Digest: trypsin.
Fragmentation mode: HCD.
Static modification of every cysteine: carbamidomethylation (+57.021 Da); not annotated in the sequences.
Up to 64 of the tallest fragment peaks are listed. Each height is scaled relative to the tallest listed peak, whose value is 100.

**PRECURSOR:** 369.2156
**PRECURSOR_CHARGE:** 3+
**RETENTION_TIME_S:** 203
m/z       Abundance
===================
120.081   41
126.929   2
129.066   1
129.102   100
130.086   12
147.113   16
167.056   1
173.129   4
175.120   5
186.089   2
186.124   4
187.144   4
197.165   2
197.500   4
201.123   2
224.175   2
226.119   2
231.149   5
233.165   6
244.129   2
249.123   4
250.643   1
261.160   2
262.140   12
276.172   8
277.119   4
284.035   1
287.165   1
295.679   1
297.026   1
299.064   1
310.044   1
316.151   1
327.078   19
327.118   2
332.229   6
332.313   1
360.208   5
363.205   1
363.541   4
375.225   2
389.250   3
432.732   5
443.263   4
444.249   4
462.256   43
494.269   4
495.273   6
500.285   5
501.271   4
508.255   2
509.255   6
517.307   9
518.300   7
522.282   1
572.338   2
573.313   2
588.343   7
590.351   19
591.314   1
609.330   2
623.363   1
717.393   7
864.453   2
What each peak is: 147.113 y1 | 332.229 y3 | 517.307 y5 | 588.343 y6 | 717.393 y7 | 864.453 y8 | 432.732 y8(2+) | 389.250 b3 | 518.300 b4 | 129.102 y1-H2O | 130.086 y1-NH3 | 443.263 y4-NH3 | 224.175 b2-H2O | 186.124 b3-H2O(2+) | 500.285 b4-H2O | 501.271 b4-NH3 | 250.643 b4-H2O(2+) | 363.541 prec-NH3(3+) | 120.081 F immonium
Peptide: KLFEAGQGKK, firm
Molecular formula: C50H84N14O14
Mass error: -3.8 ppm
Share of listed intensity explained: 54%
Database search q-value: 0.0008
Measured neutral mass: 1104.625 Da
Residues the ladder does not order: K1-L2, G6-Q7, G8-K9